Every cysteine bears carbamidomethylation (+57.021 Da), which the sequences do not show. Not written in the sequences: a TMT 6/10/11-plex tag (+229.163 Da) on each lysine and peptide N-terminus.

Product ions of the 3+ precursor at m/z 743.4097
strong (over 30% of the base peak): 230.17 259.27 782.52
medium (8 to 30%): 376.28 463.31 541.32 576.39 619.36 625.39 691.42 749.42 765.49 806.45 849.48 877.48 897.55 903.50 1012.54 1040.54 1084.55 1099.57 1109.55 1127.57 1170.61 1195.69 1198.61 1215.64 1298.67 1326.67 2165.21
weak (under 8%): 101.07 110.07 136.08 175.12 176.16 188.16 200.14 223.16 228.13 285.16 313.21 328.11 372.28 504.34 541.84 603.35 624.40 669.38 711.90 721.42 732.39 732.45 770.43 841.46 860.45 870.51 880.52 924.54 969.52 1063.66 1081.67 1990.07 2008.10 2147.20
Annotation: 175.12 (y1), 782.52 (y4), 897.55 (y5), 1081.67 (y7), 765.49 (y4-NH3), 880.52 (y5-NH3), 669.38 (b5-CH4SO), 770.43 (b6-CH4SO), 841.46 (b7-CH4SO), 969.52 (b8-CH4SO), 101.07 (imm(Q)), 110.07 (imm(H)), 230.17 (intact tag)
Matches:
1. M(+15.99)IDGATAQNALN(+0.98)HIKR | moderate, 75%
2. something unlisted | very low, 25%
Neutral mass: 2227.207 Da

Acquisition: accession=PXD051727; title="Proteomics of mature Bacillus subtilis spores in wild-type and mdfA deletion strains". Sampled organism(s): Bacillus subtilis PY79. The sample: strain: PY79; material: mature spores; extract: high pH reversed-phase peptide fraction; fraction: 3. Proteolysis: trypsin. Tandem mass spectra were obtained on Orbitrap Fusion.